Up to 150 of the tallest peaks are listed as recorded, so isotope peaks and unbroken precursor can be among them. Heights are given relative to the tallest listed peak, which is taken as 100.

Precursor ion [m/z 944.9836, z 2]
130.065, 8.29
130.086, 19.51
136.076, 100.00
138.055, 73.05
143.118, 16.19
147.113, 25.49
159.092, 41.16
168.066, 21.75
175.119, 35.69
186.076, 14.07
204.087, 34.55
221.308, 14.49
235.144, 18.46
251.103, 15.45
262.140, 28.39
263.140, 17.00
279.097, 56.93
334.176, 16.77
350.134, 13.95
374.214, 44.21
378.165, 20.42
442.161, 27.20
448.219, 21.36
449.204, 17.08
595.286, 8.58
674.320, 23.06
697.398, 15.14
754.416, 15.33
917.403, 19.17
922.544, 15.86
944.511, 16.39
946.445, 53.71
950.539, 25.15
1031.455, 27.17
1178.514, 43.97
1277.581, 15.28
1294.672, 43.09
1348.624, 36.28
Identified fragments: {"130.09": "y1-NH3", "143.12": "a1", "147.11": "y1", "159.09": "Imm-W", "262.14": "y2", "448.22": "y3", "595.29": "y4", "697.40": "b5", "754.42": "b6", "922.54": "a8", "950.54": "b8", "1294.67": "b11"}
Peptide: [Carbamidomethyl]-LREQLGPVTQDFWDK (outside chance, 30%); alternatively LRE[Carbamidomethyl]QLGPVTQDFWDK (outside chance, 20%)
Observed mass: 1887.953 Da

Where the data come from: The sample was taken from Equus caballus. The sample: material: synovial fluid; health: osteochondrosis; extract: ProteoMiner low-abundance protein enrichment, on-bead tryptic digest. Digestion protease: trypsin. The instrument used was Q Exactive.